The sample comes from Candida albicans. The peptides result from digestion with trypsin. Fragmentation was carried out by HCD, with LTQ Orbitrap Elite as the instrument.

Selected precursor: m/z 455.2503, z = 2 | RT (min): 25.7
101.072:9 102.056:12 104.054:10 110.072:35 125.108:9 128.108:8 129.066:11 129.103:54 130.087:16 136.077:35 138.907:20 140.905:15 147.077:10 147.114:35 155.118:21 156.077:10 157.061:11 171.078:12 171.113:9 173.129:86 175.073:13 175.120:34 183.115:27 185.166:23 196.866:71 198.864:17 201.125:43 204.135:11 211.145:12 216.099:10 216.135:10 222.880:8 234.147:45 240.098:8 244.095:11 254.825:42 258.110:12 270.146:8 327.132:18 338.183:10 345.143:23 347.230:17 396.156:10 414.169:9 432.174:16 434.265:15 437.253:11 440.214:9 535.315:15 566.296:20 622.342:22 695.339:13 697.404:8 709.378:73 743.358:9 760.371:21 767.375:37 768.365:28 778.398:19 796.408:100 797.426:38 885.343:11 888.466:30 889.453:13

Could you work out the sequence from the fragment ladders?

Precursor m/z = 455.2503, charge = 2+, neutral mass = 908.486 Da.

The y ladder begins at 19.018 (water plus a proton) and is read from the C-terminus:
y1 147.114: +128.096 = K
y2 234.147: +87.033 = S
y3 347.230: +113.083 = L/I
y4 434.265: +87.035 = S
y5 535.315: +101.050 = T
y6 622.342: +87.027 = S
y7 709.378: +87.036 = S
y8 796.408: +87.030 = S
Final y -> MH+: 113.09 = L/I

The peptide assignment is LSSSTSLSK, for which the calculated mass is 908.481 Da. Telling L from I takes more than these masses.

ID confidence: 99%
Annotated peaks:
129.103	y1-H2O
130.087	y1-NH3
147.114	y1
173.129	a2
183.115	b2-H2O
201.125	b2
216.135	y2-H2O
234.147	y2
270.146	b3-H2O
347.230	y3
434.265	y4
535.315	y5
622.342	y6
709.378	y7
778.398	y8-H2O
796.408	y8